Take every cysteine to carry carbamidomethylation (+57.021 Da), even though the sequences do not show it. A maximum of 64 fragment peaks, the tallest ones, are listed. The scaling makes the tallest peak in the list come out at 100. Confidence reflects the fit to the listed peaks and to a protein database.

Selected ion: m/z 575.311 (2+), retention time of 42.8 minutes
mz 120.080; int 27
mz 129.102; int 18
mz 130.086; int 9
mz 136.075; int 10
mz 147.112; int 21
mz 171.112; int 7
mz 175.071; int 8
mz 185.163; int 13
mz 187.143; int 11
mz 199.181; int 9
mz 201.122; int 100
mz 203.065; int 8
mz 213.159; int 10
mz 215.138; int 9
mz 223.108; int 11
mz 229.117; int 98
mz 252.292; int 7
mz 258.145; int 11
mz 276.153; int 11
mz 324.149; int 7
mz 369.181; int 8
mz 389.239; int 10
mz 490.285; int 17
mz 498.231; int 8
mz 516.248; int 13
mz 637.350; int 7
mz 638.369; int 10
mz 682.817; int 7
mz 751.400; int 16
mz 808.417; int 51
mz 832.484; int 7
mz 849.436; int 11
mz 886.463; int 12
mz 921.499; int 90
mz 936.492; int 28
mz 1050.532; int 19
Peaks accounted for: immonium F 120.080, y1-H2O 129.102, y1-NH3 130.086, y1 147.112, internal-LG 171.112, internal-TL-CO 187.143, a2 201.122, internal-TL 215.138, b2 229.117, y2-H2O 258.145, y2 276.153, y3 389.239, y4 490.285, y5 637.350, y6 751.400, y7 808.417, y8 921.499, y9 1050.532
Top candidate: VELGNFTLEK
Confidence: 0.99
Share of listed intensity explained: 74%
Bonds covered: 9 of 9
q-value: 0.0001
From protein: VWFA domain-containing protein (vwa-8, Q19346)
Measured neutral mass: 1148.607 Da

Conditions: Sample origin: Caenorhabditis elegans. The sample: material: embryos; treatment: heat stress (26 °C); extract: GFP-Trap immunoprecipitation. The digestion used trypsin. Mass spectrometer Orbitrap Exploris 480, fragmentation HCD.